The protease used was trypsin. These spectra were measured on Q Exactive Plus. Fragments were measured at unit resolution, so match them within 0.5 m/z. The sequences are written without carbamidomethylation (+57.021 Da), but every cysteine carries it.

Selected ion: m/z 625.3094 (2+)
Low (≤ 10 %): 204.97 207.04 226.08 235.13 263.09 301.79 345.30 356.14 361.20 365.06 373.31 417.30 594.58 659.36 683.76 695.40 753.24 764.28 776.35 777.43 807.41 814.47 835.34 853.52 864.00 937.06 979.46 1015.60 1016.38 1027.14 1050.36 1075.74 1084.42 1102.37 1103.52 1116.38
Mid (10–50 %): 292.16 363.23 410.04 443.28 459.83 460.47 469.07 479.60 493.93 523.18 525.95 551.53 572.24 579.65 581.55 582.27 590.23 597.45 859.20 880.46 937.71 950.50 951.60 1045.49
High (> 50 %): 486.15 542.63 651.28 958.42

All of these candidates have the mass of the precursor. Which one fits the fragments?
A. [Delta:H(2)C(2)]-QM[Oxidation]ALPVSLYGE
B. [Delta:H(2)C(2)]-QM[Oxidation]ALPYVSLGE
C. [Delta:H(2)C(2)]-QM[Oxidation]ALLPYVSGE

C ([Delta:H(2)C(2)]-QM[Oxidation]ALLPYVSGE).

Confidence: strong, 85%
Peak assignments: y2 at 204.97; y3 at 292.16; b3-NH3 at 356.14; b4-NH3 at 469.07; b4 at 486.15; b5-NH3 at 582.27; y6 at 651.28; y7 at 764.28; b8 at 958.42; b9 at 1045.49; b10-H2O at 1084.42; b10 at 1102.37